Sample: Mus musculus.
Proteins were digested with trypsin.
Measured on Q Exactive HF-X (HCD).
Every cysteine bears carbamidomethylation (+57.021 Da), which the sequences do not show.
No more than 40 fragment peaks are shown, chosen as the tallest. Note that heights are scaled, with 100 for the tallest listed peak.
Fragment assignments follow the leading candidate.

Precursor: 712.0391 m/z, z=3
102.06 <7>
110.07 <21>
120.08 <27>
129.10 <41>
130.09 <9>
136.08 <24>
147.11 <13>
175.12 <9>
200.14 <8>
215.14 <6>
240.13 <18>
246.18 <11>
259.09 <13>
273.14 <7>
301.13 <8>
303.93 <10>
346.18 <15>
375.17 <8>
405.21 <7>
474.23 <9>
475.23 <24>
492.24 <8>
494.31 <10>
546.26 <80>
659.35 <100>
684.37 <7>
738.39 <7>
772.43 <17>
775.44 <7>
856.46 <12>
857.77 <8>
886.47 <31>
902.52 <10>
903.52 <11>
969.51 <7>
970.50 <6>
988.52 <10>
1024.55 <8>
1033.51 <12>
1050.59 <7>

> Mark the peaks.
175.12: y1 +R, 346.18: y3 +NG, 475.23: y4 +E, 546.26: y5 +A, 659.35: y6 +L, 772.43: y7 +L, 886.47: y8 +N, 1033.51: y9 +M[Oxidation], 405.21: b3 +EKF, 492.24: b4 +S, 988.52: b9, 738.39: b13++, 969.51: y9-CH4SO, 240.13: b2-H2O, 474.23: b4-H2O, 684.37: b6-H2O, 856.46: b8-H2O, 970.50: b9-H2O, 102.06: a1, 215.14: internal LT, 375.17: internal NLM[Oxidation], 120.08: immonium F

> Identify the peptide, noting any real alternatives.
EKFSPLTANLM[Oxidation]NLLAENGR [confident]

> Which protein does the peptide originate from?
ATP synthase peripheral stalk subunit OSCP, mitochondrial (Atp5po, Q9DB20), residues 99 to 117.

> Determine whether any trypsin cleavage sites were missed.
Yes: after K2 (1 in all).

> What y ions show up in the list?
y1, y3, y4, y5, y6, y7, y8 and y9.

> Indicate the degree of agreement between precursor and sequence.
+3.1 ppm, based on a calculated m/z of 712.0369.